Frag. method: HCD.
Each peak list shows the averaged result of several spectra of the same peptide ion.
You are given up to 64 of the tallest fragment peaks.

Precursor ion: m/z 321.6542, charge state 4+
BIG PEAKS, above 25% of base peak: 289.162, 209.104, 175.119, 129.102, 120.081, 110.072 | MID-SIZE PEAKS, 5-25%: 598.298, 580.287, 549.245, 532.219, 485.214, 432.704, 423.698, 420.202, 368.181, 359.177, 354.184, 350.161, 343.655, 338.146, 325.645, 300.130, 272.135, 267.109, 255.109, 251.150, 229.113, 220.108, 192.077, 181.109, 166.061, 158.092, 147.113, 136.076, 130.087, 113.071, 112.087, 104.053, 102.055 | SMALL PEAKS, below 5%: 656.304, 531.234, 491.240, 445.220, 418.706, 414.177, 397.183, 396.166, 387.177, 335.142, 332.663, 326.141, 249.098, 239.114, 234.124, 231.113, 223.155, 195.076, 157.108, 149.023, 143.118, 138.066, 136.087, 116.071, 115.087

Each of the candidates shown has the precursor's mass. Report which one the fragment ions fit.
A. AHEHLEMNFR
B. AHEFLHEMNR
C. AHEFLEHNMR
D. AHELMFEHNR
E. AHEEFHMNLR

Best fit: B

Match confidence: secure
Fragment annotation: imm(E) at 102.055, imm(M) at 104.053, imm(H) at 110.072, imm(R-NH3) at 112.087, imm(F) at 120.081, y1-H2O at 157.108, y1-NH3 at 158.092, y1 at 175.119, a2 at 181.109, b2 at 209.104, LH-CO internal at 223.155, HE-CO internal at 239.114, HE-H2O internal at 249.098, LH internal at 251.150, HE internal at 267.109, y2-NH3 at 272.135, y2 at 289.162, y5-NH3²⁺ at 335.142, b3 at 338.146, y5²⁺ at 343.655, b6²⁺ at 368.181, HEF-H2O internal at 396.166, HEF internal at 414.177, y3 at 420.202, b7-H2O²⁺ at 423.698, b7²⁺ at 432.704, b4 at 485.214, y4-H2O at 531.234, y4-NH3 at 532.219, y4 at 549.245, b5-H2O at 580.287, b5 at 598.298